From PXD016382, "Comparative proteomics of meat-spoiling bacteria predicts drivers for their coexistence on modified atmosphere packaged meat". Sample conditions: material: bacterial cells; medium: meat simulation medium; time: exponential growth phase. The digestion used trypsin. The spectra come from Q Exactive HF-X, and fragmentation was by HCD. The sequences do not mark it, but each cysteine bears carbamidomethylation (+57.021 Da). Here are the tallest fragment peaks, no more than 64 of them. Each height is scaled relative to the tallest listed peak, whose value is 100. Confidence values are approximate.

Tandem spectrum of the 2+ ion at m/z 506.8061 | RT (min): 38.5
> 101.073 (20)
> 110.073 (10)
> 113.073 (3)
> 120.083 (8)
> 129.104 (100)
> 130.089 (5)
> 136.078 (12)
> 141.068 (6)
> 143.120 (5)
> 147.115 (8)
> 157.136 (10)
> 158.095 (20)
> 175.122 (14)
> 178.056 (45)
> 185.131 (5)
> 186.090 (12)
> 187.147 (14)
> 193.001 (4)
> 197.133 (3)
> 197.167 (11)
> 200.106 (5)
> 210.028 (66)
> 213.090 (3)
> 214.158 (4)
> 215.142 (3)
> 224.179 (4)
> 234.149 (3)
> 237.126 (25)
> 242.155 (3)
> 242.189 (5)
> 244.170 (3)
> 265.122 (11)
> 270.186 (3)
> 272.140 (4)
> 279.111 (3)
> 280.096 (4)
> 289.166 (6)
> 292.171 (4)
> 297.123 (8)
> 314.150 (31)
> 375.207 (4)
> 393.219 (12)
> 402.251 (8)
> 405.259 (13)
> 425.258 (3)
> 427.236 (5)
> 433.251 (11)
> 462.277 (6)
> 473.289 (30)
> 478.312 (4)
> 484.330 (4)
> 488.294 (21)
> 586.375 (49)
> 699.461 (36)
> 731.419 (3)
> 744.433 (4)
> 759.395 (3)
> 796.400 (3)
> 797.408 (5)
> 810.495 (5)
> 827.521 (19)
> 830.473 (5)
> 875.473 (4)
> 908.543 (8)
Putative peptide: NAQIIAINR
Assignment confidence: 99%
Other possibilities: n/a
Modified residues: none; Molecular formula: C43H77N15O13; Calculated mass: 1011.5825 Da; Mass error: +14.9 ppm; Share of listed intensity explained: 34%; Protein match: Mga helix-turn-helix domain-containing protein (CKN69_06380, A0A2R8A2X8); Observed mass: 1011.598 Da; Residues whose order the peaks leave open: N1-A2
Peak annotations: 101.073 -> immonium Q | 158.095 -> a2 | 175.122 -> y1 | 186.090 -> b2 | 272.140 -> y2-17 | 289.166 -> y2 | 297.123 -> b3-17 | 314.150 -> b3 | 402.251 -> y3 | 427.236 -> b4 | 473.289 -> y4 | 586.375 -> y5 | 699.461 -> y6 | 810.495 -> y7-17 | 827.521 -> y7